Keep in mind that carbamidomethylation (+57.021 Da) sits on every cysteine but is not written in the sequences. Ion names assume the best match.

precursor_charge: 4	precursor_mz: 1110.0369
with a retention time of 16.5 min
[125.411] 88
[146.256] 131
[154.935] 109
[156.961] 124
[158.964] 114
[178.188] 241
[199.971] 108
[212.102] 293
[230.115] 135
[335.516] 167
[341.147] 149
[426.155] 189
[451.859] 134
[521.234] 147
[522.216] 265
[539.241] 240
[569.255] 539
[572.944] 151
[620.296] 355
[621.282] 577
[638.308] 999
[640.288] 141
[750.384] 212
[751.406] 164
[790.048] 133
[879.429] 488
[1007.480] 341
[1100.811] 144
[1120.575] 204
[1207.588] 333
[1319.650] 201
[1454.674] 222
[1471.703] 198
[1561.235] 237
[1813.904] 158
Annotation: 750.384 [y6], 879.429 [y7], 1007.480 [y8], 1120.575 [y9], 1207.588 [y10], 1471.703 [y12], 426.155 [b3], 539.241 [b4], 638.308 [b5], 1319.650 [b11], 1454.674 [y12-17], 521.234 [b4-18], 522.216 [b4-17], 620.296 [b5-18], 621.282 [b5-17], 212.102 [internal PN], 341.147 [internal PQD], 569.255 [internal PQDLD]
Likeliest peptide: QCHLVPQDLDIPNPMEASETVHLANGVYTSLQELNSNFR
Match probability: 90%
Modified residues: only the fixed ones
Elemental formula: C191H298N54O64S2
Theoretical neutral mass: 4436.1165 Da
Explained intensity: 71%
Bonds covered: 10 of 38
Neutral mass: 4436.118 Da

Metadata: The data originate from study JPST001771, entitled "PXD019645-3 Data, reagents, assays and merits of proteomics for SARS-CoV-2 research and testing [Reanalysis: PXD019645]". Sample details: material: cells. The proteins were cleaved with trypsin. What were the spectra measured on? Orbitrap Fusion Lumos.